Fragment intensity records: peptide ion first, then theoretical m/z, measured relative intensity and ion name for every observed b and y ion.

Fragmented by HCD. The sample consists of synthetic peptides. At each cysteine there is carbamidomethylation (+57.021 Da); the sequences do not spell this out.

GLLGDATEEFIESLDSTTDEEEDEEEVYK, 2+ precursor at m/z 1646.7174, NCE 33
<peaks>
310.176 -> 100 "y2";
667.330 -> 49 "y5";
796.372 -> 45 "y6";
538.287 -> 45 "y4";
1033.484 -> 44 "b10";
911.399 -> 44 "y7";
1169.484 -> 40 "y9";
1817.708 -> 35 "y15";
1702.681 -> 35 "y14";
1514.602 -> 33 "y12";
1040.442 -> 31 "y8";
409.245 -> 30 "y3";
1615.649 -> 26 "y13";
147.113 -> 26 "y1";
1298.527 -> 26 "y10";
1413.554 -> 25 "y11";
886.415 -> 24 "b9";
171.113 -> 19 "b2";
341.218 -> 18 "b4";
284.197 -> 17 "b3";
628.330 -> 16 "b7"
</peaks>

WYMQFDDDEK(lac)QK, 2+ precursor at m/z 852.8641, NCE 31
<peaks>
350.150 -> 100 "b2";
1096.479 -> 88 "y8";
481.190 -> 53 "b3";
1355.578 -> 49 "y10";
1224.538 -> 47 "y9";
475.287 -> 37 "y3";
147.113 -> 35 "y1";
949.411 -> 34 "y7";
604.330 -> 30 "y4";
834.384 -> 18 "y6";
275.171 -> 14 "y2";
756.317 -> 12 "b5";
1518.642 -> 9 "y11";
719.357 -> 8 "y5";
678.293 -> 6 "y10^2"
</peaks>

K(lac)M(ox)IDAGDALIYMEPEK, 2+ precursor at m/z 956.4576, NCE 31
<peaks>
373.208 -> 100 "y3";
348.159 -> 62 "b2";
796.355 -> 50 "y6";
1451.672 -> 26 "y13";
147.113 -> 25 "y1";
1564.756 -> 25 "y14";
461.243 -> 22 "b3";
502.242 -> 16 "b9^2";
502.251 -> 16 "y4";
276.155 -> 16 "y2";
1265.608 -> 16 "y11";
1336.645 -> 15 "y12";
576.270 -> 13 "b4";
856.400 -> 13 "y15^2";
1093.560 -> 11 "y9";
890.392 -> 10 "b8";
909.439 -> 9 "y7";
726.340 -> 8 "y13^2";
1022.523 -> 7 "y8";
770.357 -> 4 "b13^2";
704.328 -> 3 "b6";
1003.477 -> 2 "b9";
1116.561 -> 2 "b10";
547.284 -> 1 "y9^2"
</peaks>

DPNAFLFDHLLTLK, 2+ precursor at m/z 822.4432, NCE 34
<peaks>
1384.690 -> 100 "b12";
1283.642 -> 64 "b11";
398.167 -> 32 "b4";
327.130 -> 29 "b3";
147.113 -> 25 "y1";
1099.651 -> 15 "y9";
986.567 -> 15 "y8";
1246.719 -> 12 "y10";
361.245 -> 11 "y3";
260.197 -> 10 "y2";
213.087 -> 9 "b2";
545.235 -> 8 "b5";
724.472 -> 8 "y6";
474.329 -> 7 "y4";
839.499 -> 6 "y7";
1057.474 -> 6 "b9";
1317.757 -> 5 "y11"
</peaks>

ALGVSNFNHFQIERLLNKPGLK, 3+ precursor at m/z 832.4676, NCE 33
<peaks>
414.271 -> 100 "y4";
769.493 -> 36 "y7";
656.409 -> 29 "y6";
242.150 -> 25 "b3";
542.366 -> 19 "y5";
882.577 -> 16 "y8";
147.113 -> 14 "y1";
185.128 -> 14 "b2";
1041.566 -> 13 "b18^2";
940.464 -> 9 "b9";
260.197 -> 7 "y2";
341.218 -> 6 "b4";
1118.603 -> 5 "b20^2";
1613.818 -> 5 "b14";
317.218 -> 4 "y3";
729.362 -> 3 "b13^2";
385.250 -> 3 "y7^2"
</peaks>

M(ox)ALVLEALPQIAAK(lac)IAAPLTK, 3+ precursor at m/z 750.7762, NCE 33
<peaks>
458.297 -> 100 "y4";
600.372 -> 54 "y6";
713.456 -> 51 "y7";
857.480 -> 48 "b8";
529.334 -> 42 "y5";
332.164 -> 42 "b3";
744.396 -> 39 "b7";
1055.646 -> 37 "y10";
984.609 -> 33 "y9";
248.160 -> 28 "y2";
431.232 -> 26 "b4";
219.080 -> 21 "b2";
147.113 -> 21 "y1";
913.572 -> 19 "y8";
1168.730 -> 16 "y11";
1082.591 -> 13 "b10";
544.316 -> 12 "b5";
1393.841 -> 11 "y13";
673.359 -> 11 "b6";
457.289 -> 9 "y8^2";
697.424 -> 7 "y13^2";
1195.676 -> 6 "b11";
1337.750 -> 5 "b13";
361.245 -> 5 "y3"
</peaks>

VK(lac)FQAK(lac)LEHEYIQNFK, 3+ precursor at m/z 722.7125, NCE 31
<peaks>
300.192 -> 100 "b2";
933.973 -> 58 "y14^2";
796.409 -> 31 "y12^2";
408.224 -> 26 "y3";
147.113 -> 24 "y1";
1034.031 -> 20 "y15^2";
294.181 -> 20 "y2";
941.473 -> 15 "y7";
812.430 -> 15 "y6";
536.283 -> 15 "y4";
649.367 -> 14 "y5";
1078.532 -> 14 "y8";
760.891 -> 13 "y11^2";
860.439 -> 11 "y13^2";
447.260 -> 11 "b3";
1320.658 -> 10 "y10";
1207.574 -> 8 "y9";
539.769 -> 8 "y8^2";
1591.812 -> 7 "y12";
677.854 -> 6 "b10^2";
646.356 -> 6 "b5";
759.385 -> 5 "b11^2";
660.833 -> 5 "y10^2";
1520.774 -> 4 "y11";
325.187 -> 2 "y5^2";
604.291 -> 2 "y9^2";
879.957 -> 1 "b13^2";
1517.763 -> 1 "b11";
1354.700 -> 1 "b10";
480.282 -> 1 "b7^2";
1088.599 -> 1 "b8";
1225.658 -> 1 "b9"
</peaks>

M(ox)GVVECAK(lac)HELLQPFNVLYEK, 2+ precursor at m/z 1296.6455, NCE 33
<peaks>
1009.535 -> 100 "y8";
439.219 -> 61 "y3";
304.133 -> 58 "b3";
552.303 -> 53 "y4";
276.155 -> 30 "y2";
1492.805 -> 22 "y12";
147.113 -> 22 "y1";
765.414 -> 19 "y6";
205.064 -> 19 "b2";
651.371 -> 18 "y5";
1629.864 -> 17 "y13";
1250.678 -> 17 "y10";
1363.762 -> 16 "y11";
1137.594 -> 14 "y9";
403.201 -> 11 "b4";
1829.980 -> 8 "y14";
532.244 -> 7 "b5";
912.483 -> 5 "y7"
</peaks>

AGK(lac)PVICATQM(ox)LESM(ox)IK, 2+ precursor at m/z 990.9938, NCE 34
<peaks>
329.182 -> 100 "b3";
494.264 -> 21 "y4";
129.066 -> 17 "b2";
147.113 -> 15 "y1";
1112.533 -> 12 "y9";
525.303 -> 12 "b5";
623.307 -> 11 "y5";
883.426 -> 10 "y7";
1183.570 -> 9 "y10";
426.235 -> 7 "b4";
407.232 -> 5 "y3";
1011.485 -> 4 "y8";
485.755 -> 4 "b9^2"
</peaks>

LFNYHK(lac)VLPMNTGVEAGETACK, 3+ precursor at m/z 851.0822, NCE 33
<peaks>
1087.594 -> 100 "b8";
974.509 -> 79 "b7";
875.441 -> 52 "b6";
1021.462 -> 17 "y10";
147.113 -> 17 "y1";
675.325 -> 14 "b5";
1315.687 -> 10 "b10";
261.160 -> 9 "b2";
592.827 -> 9 "b9^2";
375.203 -> 7 "b3";
1122.510 -> 7 "y11";
765.892 -> 6 "b12^2";
487.758 -> 6 "b7^2";
665.292 -> 6 "y6";
908.459 -> 5 "b15^2"
</peaks>

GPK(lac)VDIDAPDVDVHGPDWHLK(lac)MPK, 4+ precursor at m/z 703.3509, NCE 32
<peaks>
355.198 -> 100 "b3";
971.978 -> 35 "y16^2";
244.166 -> 30 "y2";
648.321 -> 25 "y16^3";
454.266 -> 19 "b4";
569.293 -> 18 "b5";
1065.010 -> 17 "y18^2";
506.276 -> 15 "y7^2";
375.206 -> 14 "y3";
923.451 -> 13 "y15^2";
575.322 -> 13 "y4";
1280.646 -> 13 "y10";
688.406 -> 12 "y5";
709.356 -> 12 "y11^2";
640.826 -> 11 "y10^2";
797.404 -> 10 "b7";
710.342 -> 10 "y18^3";
816.404 -> 9 "y13^2";
147.113 -> 8 "y1";
155.081 -> 8 "b2";
868.441 -> 7 "b8";
1007.496 -> 7 "y17^2";
577.628 -> 7 "y14^3";
682.377 -> 7 "b6";
1011.544 -> 6 "y7";
865.938 -> 6 "y14^2";
825.465 -> 6 "y6";
758.890 -> 5 "y12^2";
612.316 -> 5 "y9^2";
473.240 -> 5 "y11^3";
1223.624 -> 4 "y9";
1179.065 -> 4 "y20^2";
399.206 -> 4 "b7^2";
794.386 -> 3 "b15^2";
413.236 -> 3 "y6^2";
1417.704 -> 3 "y11";
1121.552 -> 2 "y19^2";
1179.589 -> 1 "b11";
1080.521 -> 1 "b10";
615.970 -> 1 "y15^3";
544.605 -> 1 "y13^3";
672.000 -> 1 "y17^3";
697.346 -> 1 "b13^2";
1294.616 -> 1 "b12";
1126.571 -> 1 "y8";
1516.773 -> 1 "y12";
434.724 -> 1 "b8^2";
786.379 -> 1 "y20^3";
993.466 -> 1 "b18^2";
341.692 -> 1 "b6^2";
600.620 -> 1 "b17^3";
562.277 -> 1 "b16^3";
427.553 -> 1 "y10^3";
965.494 -> 1 "b9"
</peaks>

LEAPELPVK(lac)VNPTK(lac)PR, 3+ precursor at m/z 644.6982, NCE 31
<peaks>
670.388 -> 100 "y5";
784.431 -> 55 "y6";
243.134 -> 54 "b2";
272.172 -> 34 "y2";
653.350 -> 31 "b6";
314.171 -> 29 "b3";
883.500 -> 23 "y7";
175.119 -> 18 "y1";
573.336 -> 17 "y4";
335.698 -> 16 "y5^2";
1279.737 -> 13 "y10";
472.288 -> 11 "y3";
411.224 -> 11 "b4";
1083.616 -> 11 "y8";
540.266 -> 10 "b5";
640.372 -> 10 "y10^2";
849.472 -> 8 "b8";
542.311 -> 7 "y8^2";
392.719 -> 5 "y6^2";
1049.588 -> 3 "b9";
1262.699 -> 3 "b11";
750.403 -> 3 "b7";
680.380 -> 3 "b12^2";
631.853 -> 2 "b11^2";
809.962 -> 2 "y13^2";
696.914 -> 2 "y11^2";
1148.656 -> 1 "b10";
287.171 -> 1 "y4^2";
1182.684 -> 1 "y9";
879.488 -> 1 "b15^2";
1618.916 -> 1 "y13";
1392.821 -> 1 "y11"
</peaks>